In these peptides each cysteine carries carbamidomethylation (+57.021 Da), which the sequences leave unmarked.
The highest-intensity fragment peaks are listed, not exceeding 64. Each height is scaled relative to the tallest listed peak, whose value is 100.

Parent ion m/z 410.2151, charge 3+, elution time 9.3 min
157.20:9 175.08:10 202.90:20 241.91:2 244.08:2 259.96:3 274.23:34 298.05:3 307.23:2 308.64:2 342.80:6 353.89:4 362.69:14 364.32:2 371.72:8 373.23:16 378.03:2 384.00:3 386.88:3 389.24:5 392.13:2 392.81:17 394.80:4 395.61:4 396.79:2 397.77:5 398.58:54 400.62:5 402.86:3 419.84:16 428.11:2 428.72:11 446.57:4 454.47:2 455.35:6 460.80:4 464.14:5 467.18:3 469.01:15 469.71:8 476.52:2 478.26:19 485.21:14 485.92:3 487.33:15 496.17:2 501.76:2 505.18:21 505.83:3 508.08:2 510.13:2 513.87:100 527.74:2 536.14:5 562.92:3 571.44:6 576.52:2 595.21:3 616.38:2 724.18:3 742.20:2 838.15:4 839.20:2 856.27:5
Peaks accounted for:
* 157.20 = y1-H2O
* 175.08 = y1
* 202.90 = b2
* 259.96 = b3
* 274.23 = y2
* 362.69 = b7-H2O 2+
* 371.72 = b7 2+
* 373.23 = y3
* 419.84 = b8-H2O 2+
* 428.72 = b8 2+
* 478.26 = b9 2+
* 485.21 = b5 or y8 2+
* 487.33 = y4
* 505.18 = y9-H2O 2+ or y9-NH3 2+
* 513.87 = y9 2+
* 571.44 = y10 2+
* 616.38 = y5
* 742.20 = b7
* 856.27 = b8
Leading candidate: SDGPKQENVVR, 0.99
Modifications: none
Chemical formula: C50H85N17O19
Matched intensity: 60%
Protein: Methionine synthase (C8U37_12421, A0A2T5IBA8)
Location: 577-587
Stretches of unproven order: P4-Q6

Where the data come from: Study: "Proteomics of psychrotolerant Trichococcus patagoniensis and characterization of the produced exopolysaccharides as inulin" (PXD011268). The specimen is from Trichococcus patagoniensis. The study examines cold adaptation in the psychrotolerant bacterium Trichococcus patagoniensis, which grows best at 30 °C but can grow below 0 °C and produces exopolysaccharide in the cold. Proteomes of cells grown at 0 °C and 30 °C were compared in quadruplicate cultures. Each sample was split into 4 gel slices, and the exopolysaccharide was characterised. Experimental condition: strain: DSM 18806T; material: cells; treatment: growth at 30 °C; extract: French press lysate, in-gel tryptic digest; fraction: gel slice a. Protease: trypsin. Acquisition: CID on LTQ Orbitrap. MS2 resolution: low (0.5 m/z tolerance).